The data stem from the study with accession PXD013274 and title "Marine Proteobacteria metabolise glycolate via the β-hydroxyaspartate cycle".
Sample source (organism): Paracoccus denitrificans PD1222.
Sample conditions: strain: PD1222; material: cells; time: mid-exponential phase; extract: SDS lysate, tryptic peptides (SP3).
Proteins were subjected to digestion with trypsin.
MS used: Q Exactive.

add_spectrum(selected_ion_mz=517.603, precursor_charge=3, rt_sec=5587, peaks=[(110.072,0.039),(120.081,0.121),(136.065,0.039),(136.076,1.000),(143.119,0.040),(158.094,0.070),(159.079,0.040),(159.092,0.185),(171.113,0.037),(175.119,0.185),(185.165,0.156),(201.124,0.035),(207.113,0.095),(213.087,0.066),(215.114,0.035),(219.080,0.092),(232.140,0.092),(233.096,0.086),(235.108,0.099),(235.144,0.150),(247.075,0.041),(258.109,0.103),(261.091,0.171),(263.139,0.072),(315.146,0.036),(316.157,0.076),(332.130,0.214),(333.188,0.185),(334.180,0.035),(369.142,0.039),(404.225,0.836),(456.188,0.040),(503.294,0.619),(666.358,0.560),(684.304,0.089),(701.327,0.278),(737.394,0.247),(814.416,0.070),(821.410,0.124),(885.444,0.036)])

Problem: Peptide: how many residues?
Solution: 15 residues.

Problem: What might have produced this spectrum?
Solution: WGAASLDLAYVATGR
Estimated probability: 0.99

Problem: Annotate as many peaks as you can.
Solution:
136.08 → immonium Y
143.12 → internal VA-CO
158.09 → y1-NH3
159.09 → immonium W
171.11 → internal VA
175.12 → y1
201.12 → internal SL
207.11 → internal AY-CO
215.11 → y2-NH3
232.14 → y2
235.11 → internal AY
235.14 → internal YV-CO
263.14 → internal YV
315.15 → b3
333.19 → y3
404.23 → y4
503.29 → y5
666.36 → y6
701.33 → b7
737.39 → y7
814.42 → b8
885.44 → b9

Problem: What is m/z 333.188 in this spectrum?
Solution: Ion y3 is the peak at m/z 333.188: the last 3 residues (TGR), charge 1+.

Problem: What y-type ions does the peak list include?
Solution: y1, y2, y3, y4, y5, y6 and y7.

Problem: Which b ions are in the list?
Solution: b3, b7, b8 and b9.

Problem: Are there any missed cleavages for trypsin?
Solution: There are none.